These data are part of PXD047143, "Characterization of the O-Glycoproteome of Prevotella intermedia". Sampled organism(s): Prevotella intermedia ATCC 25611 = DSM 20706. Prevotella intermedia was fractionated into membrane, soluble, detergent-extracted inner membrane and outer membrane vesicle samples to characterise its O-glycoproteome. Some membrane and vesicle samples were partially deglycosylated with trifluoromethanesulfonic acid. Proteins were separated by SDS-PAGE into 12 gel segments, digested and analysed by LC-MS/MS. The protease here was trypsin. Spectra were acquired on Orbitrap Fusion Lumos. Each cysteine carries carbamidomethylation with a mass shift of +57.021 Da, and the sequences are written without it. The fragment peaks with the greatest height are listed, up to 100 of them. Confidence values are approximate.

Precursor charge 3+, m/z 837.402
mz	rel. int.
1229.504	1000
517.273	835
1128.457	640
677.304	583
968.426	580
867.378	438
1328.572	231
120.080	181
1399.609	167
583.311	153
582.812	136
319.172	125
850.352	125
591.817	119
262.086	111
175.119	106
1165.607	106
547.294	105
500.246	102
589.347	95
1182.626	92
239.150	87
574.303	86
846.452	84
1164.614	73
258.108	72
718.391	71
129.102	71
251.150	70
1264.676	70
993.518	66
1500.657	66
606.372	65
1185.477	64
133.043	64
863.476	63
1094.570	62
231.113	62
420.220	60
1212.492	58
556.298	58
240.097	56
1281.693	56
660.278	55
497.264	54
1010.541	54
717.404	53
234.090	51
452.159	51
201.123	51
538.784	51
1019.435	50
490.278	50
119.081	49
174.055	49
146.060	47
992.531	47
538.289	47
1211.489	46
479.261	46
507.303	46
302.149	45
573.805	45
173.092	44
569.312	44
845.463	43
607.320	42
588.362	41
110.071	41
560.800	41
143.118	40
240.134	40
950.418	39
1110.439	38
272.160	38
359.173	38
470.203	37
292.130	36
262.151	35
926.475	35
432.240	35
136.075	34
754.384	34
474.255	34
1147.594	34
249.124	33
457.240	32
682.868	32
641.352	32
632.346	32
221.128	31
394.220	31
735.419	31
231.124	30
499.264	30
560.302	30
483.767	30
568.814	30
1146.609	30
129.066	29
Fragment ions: y_1 (175.119), y_2 (262.151), y_3 (319.172), y_4 (420.220), y_5 (517.273), y_6 (677.304), y_7 (867.378), y_8 (968.426), y_9 (1128.457), y_10 (1229.504), y_11 (1328.572), y_12 (1399.609), y_13 (1500.657), b_3 (394.220), b_4 (507.303), b_5 (606.372), b_6 (735.419), b_7 (863.476), b_7++ (432.240), b_8 (1010.541), b_9++ (556.298), b_10 (1182.626), b_10++ (591.817), b_11 (1281.693), b_11++ (641.352), y_3-NH3 (302.149), y_5-H2O (499.264), y_5-NH3 (500.246), y_6-NH3 (660.278), y_7-NH3 (850.352), y_8-H2O (950.418), y_9-H2O (1110.439), y_10-H2O (1211.489), b_2-H2O (239.150), b_2-NH3 (240.134), b_2-H2O++ (120.080), b_4-NH3 (490.278), b_5-H2O (588.362), b_5-NH3 (589.347), b_6-H2O (717.404), b_6-NH3 (718.391), b_7-H2O (845.463), b_7-NH3 (846.452), b_8-H2O (992.531), b_8-NH3 (993.518), b_8-NH3++ (497.264), b_9-NH3 (1094.570), b_9-H2O++ (547.294), b_10-H2O (1164.614), b_10-NH3 (1165.607), b_10-H2O++ (582.812), b_11-NH3 (1264.676), b_11-H2O++ (632.346), b_12-H2O++ (682.868), int. TA (173.092), int. VT (201.123), int. FT-CO (221.128), int. FT-H2O (231.113), int. TC-CO (234.090), int. EQ-H2O (240.097), int. FT (249.124), int. HL (251.150), int. EQ (258.108), int. TC (262.086), int. TAV (272.160), int. TW(kyn) (292.130), int. CTW(kyn) (452.159), int. HLVE (479.261), immonium H (110.071), immonium C(cam) (133.043), b_10-H2O++ M+1 (583.311), y_10-H2O M+1 (1212.492)
Top hit: QKHLVEQFTAVTCTW(kyn)CPTGSR
Confidence: 90%
Other possibilities: none
PTMs: oxidation to kynurenine on W15 | Chemical formula: C107H168N32O34S2 | Bond coverage: 18 of 20 | Neutral mass: 2509.184 Da